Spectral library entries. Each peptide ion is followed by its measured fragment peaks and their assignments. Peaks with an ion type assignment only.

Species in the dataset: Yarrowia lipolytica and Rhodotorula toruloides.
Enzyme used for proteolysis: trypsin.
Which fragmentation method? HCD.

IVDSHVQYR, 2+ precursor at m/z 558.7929
110.070 4 imm. H
175.118 10 y1
185.164 43 a2
213.158 16 b2
225.097 4 internal-SH
328.186 6 b3
338.182 5 y2
340.124 3 internal-DSH
351.687 13 y5++
395.203 24 y6++
443.712 4 y7-H2O++
452.716 40 y7++
466.240 16 y3
493.246 4 y8-H2O++
502.251 45 y8++
524.283 6 a5
534.266 3 b5-H2O
549.787 10 p-H2O++
552.276 7 b5
565.308 24 y4
651.345 5 b6
702.367 18 y5
779.408 3 b7
789.399 24 y6
886.411 3 y7-H2O
887.393 3 y7-NH3
904.425 100 y7
1003.494 14 y8
Conf.: 0.99

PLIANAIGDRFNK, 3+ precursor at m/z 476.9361
120.080 10 imm. F
129.102 7 y1-H2O
147.112 6 y1
183.148 66 a2
186.086 7 internal-AN
199.179 10 internal-LI-CO
211.143 36 b2
227.175 8 internal-LI
257.123 7 internal-ANA
299.171 8 internal-IAN
324.227 6 b3
370.208 12 internal-IANA
395.264 6 b4
509.306 9 b5
517.773 17 y9++
553.291 50 y10++
563.319 6 b6-NH3
564.323 6 y4
580.343 13 b6
601.320 7 y11-NH3++
609.833 100 y11++
666.375 44 y12++
679.352 6 y5
718.362 9 y6-H2O
719.346 12 y6-NH3
736.373 77 y6
849.456 26 y7
920.493 16 y8
1034.534 15 y9
1105.572 18 y10
Conf.: 0.99

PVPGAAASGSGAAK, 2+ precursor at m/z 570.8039
127.086 1 internal-PG-CO
129.102 1 y1-H2O
147.112 2 y1
155.081 6 internal-PG
169.133 27 a2
197.128 13 b2
218.150 2 y2
226.118 7 internal-PGA
297.155 5 internal-PGAA
346.208 1 y4
368.194 3 internal-PGAAA
463.742 2 y12-H2O++
472.743 100 y12++
490.260 4 y6
522.277 2 y13++
577.295 9 y7
648.331 10 y8
719.366 8 y9
790.404 7 y10
847.424 14 y11
944.476 47 y12
Conf.: 0.99